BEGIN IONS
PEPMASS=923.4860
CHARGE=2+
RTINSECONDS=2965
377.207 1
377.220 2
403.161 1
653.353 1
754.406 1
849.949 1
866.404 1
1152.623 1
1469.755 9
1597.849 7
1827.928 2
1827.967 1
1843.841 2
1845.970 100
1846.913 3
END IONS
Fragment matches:
ion	m/z
y3 +TEK	377.207
y5 +YL	653.353
y6 +T	754.406
y10	1152.623
y14	1597.849
y15^2 +T	849.949
b3 +FTK	377.220
b8	866.404
b13	1469.755
prec	1845.970
Rank 1: FTKPYGGN(+0.98)ILTYLTEK
Conf.: 95%
Next best: nothing close
PTMs: deamidation on N8 | Chemical formula: C87H132N18O26 | Theoretical neutral mass: 1844.9560 Da | Precursor error: +0.8 ppm | Explained intensity: 93% | Observed mass: 1844.957 Da | Residues the ladder does not order: P4-G6, G7-N8, Y12-L13, T14-K16

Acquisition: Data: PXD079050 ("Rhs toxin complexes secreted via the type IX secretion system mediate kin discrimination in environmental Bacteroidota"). Organism of origin: Chryseobacterium nematophagum. Recorded for this sample: material: culture supernatant (secreted proteins); genotype: wild type; time: overnight culture; extract: TCA precipitation. The protease used was trypsin. Run on timsTOF HT.